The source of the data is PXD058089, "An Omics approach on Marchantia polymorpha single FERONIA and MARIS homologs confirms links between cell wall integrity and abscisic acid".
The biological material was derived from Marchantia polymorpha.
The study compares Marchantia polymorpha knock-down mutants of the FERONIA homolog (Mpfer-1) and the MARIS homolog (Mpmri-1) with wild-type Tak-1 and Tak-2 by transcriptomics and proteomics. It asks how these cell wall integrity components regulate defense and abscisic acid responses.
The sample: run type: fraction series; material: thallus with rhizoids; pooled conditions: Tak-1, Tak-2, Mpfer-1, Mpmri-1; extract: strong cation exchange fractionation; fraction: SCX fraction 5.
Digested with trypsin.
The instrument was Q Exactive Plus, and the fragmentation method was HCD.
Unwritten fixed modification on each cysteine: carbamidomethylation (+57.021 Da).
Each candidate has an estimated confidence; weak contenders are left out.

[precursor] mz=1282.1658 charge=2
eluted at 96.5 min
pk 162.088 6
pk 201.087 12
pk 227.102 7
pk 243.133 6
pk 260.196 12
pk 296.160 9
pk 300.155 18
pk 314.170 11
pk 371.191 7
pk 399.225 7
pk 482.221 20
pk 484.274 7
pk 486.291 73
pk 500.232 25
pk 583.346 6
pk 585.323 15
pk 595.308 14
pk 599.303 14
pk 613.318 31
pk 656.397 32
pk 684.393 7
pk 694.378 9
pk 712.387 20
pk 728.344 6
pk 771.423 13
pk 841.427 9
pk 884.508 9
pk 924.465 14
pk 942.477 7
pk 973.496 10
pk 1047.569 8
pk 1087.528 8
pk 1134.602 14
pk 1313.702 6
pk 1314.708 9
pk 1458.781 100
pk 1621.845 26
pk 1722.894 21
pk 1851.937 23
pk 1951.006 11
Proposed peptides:
- EAIEGLVETYPNLSYLDGLPEIK (prob. 99%)
Modified residues: none
Chemical formula: C117H183N25O39
Mass error: +2.6 ppm
Intensity explained: 90%
Cleavages seen: 15 of 22
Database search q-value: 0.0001
Source protein: 3,4-dihydroxy-2-butanone kinase (AXG93_3415s1380, A0A176WEB1)
Protein's organism: Marchantia polymorpha
Precursor neutral mass: 2562.317 Da
Residues the ladder does not order: E1-A2, E4-G5, P11-L13, G18-L19, P20-E21, I22-K23
Fragment matches:
* 201.087 = b2
* 227.102 = internal PE
* 243.133 = internal IE
* 260.196 = y2
* 296.160 = b3-18
* 300.155 = internal IEG
* 314.170 = b3
* 371.191 = internal AIEG
* 399.225 = internal EGLV
* 482.221 = b5-18
* 486.291 = y4
* 500.232 = b5
* 585.323 = a6
* 595.308 = b6-18
* 613.318 = b6
* 656.397 = y6
* 684.393 = a7
* 694.378 = b7-18
* 712.387 = b7
* 771.423 = y7
* 841.427 = b8
* 884.508 = y8
* 924.465 = b9-18
* 942.477 = b9
* 1047.569 = y9
* 1087.528 = b10-18
* 1134.602 = y10
* 1458.781 = y13
* 1621.845 = y14
* 1722.894 = y15
* 1851.937 = y16
* 1951.006 = y17